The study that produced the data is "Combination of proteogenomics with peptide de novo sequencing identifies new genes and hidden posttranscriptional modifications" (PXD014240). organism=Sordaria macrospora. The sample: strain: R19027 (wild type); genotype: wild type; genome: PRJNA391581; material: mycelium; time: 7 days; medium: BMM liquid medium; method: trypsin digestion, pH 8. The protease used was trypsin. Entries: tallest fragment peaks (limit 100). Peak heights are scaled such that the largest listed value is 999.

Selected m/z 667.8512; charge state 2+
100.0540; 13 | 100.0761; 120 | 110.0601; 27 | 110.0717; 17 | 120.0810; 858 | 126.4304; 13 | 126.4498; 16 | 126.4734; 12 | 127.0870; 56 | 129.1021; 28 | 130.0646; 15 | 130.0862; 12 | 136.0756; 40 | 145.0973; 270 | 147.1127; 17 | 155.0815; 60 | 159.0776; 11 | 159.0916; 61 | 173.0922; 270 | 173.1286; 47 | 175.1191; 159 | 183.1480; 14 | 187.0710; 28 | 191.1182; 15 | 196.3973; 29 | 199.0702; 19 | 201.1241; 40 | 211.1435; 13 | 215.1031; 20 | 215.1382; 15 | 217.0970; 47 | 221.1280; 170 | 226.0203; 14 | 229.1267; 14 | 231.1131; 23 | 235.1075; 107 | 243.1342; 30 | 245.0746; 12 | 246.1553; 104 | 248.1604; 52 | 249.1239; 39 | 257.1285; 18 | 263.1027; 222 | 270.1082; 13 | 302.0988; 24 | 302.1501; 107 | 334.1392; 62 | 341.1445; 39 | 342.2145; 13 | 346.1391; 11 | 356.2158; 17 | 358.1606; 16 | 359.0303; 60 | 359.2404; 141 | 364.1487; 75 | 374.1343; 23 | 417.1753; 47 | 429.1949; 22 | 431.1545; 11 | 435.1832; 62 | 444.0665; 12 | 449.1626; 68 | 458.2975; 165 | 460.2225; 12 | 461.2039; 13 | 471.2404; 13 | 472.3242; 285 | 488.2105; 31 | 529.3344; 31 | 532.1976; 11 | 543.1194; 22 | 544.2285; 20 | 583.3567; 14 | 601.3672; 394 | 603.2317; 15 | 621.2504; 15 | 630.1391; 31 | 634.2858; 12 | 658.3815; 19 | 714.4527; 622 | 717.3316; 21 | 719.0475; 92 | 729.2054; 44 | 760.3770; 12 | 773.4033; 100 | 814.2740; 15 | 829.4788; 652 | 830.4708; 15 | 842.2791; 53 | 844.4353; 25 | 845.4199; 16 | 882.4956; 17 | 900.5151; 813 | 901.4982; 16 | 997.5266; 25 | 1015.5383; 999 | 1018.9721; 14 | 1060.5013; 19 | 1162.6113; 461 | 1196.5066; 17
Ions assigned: y1 = 175.12, y2 = 246.16, y3 = 359.24, y4 = 472.32, y5 = 601.37, y6 = 714.45, y7 = 829.48, y8 = 900.52, y9 = 1015.54, y10 = 1162.61, b2 = 173.09, b4 = 435.18, b6 = 621.25, y2-NH3 = 229.13, y3-NH3 = 342.21, y5-H2O = 583.36, y9-H2O = 997.53, b2-H2O = 155.08, b3-H2O = 302.15, b4-H2O = 417.18, b5-H2O = 488.21, a2 = 145.10, int. DA-CO = 159.08, int. DA = 187.07, int. LE-CO = 215.14, int. TF-CO = 221.13, int. TF-H2O = 231.11, int. FD-CO = 235.11, int. LE = 243.13, int. TF = 249.12, int. FD = 263.10, int. DAD = 302.10, int. FDA = 334.14, int. TFD-H2O = 346.14, int. LEI = 356.22, int. DLE = 358.16, int. TFD = 364.15, int. ADLE = 429.19, imm(F) = 120.08
Possible peptides: {"ATFDADLEIIAR": 0.99}
Elemental formula: C59H95N15O20 | From protein: Probable quinone oxidoreductase (SMACR_01165, A0A8S8ZBI7) | Residues: 233-244 | Organism: Sordaria macrospora | Precursor neutral mass: 1333.688 Da | Residues the ladder does not order: A1-T2